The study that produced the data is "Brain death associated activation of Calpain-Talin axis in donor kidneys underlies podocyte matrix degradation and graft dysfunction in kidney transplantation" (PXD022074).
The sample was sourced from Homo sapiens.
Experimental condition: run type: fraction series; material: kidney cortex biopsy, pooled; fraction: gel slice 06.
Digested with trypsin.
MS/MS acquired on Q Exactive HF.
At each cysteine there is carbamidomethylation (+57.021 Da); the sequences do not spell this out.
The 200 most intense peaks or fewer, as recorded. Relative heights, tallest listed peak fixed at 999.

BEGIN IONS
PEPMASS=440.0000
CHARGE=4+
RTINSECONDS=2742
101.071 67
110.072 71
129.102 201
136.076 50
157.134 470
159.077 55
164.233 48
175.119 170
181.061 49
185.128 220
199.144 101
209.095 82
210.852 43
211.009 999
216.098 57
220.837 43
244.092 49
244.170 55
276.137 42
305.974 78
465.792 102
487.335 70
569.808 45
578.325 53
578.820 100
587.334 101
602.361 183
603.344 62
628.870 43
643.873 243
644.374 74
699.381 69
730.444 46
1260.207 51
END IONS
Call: ALASQLQDSLKDLKAR (strong)
Modified residues: none
Calculated mass: 1755.9843 Da
Mass error: -7.6 ppm
Protein: Vinculin (VCL, P18206)
Location: 571-586
Organism: Homo sapiens
Residues the ladder does not order: A1-L2, A3-Q5, Q7-D8, S9-L10, L13-A15
Peaks accounted for: 175.12 [y1]; 487.34 [y4]; 244.17 [y4^2+]; 602.36 [y5]; 730.44 [y6]; 465.79 [y8^2+]; 587.33 [y10^2+]; 643.87 [y11^2+]; 185.13 [b2]; 578.33 [b11^2+]; 578.82 [y10-NH3^2+]; 699.38 [y12-NH3^2+]; 569.81 [b11-NH3^2+]; 157.13 [a2]; 159.08 [int AS]; 216.10 [int SQ]; 244.09 [int QD]; 101.07 [imm. Q]; 644.37 [y11^2+ iso1]